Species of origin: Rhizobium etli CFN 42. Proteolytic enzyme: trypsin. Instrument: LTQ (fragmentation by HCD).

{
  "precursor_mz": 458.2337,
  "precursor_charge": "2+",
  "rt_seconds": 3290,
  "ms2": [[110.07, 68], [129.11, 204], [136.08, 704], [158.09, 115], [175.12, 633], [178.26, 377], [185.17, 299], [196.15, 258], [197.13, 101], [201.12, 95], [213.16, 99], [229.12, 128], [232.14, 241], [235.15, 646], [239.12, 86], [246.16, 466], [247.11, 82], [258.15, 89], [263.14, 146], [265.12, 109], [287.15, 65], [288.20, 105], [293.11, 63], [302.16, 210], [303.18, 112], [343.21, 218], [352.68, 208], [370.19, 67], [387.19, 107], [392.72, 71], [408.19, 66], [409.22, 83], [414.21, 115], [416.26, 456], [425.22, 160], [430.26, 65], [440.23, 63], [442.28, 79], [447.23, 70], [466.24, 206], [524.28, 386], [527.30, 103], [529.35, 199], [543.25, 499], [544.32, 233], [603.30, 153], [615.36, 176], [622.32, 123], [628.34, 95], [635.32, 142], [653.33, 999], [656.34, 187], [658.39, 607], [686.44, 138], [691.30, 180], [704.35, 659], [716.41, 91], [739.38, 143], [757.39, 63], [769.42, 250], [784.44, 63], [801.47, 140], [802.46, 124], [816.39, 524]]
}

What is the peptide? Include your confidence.
VYEVSYR
Confidence: secure

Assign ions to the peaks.
136.08: immonium Y
158.09: y1-17
175.12: y1
235.15: a2
263.14: b2
408.19: y3-17
425.22: y3
524.28: y4
635.32: y5-18
653.33: y5
816.39: y6
Another precursor seems to contribute: RGEAELTAQGALR [z=3] - y2 288.20, b4 414.21, y4 416.26, b5 543.25, y5 544.32, y6 615.36, b6 656.34, y7 716.41, b7 757.39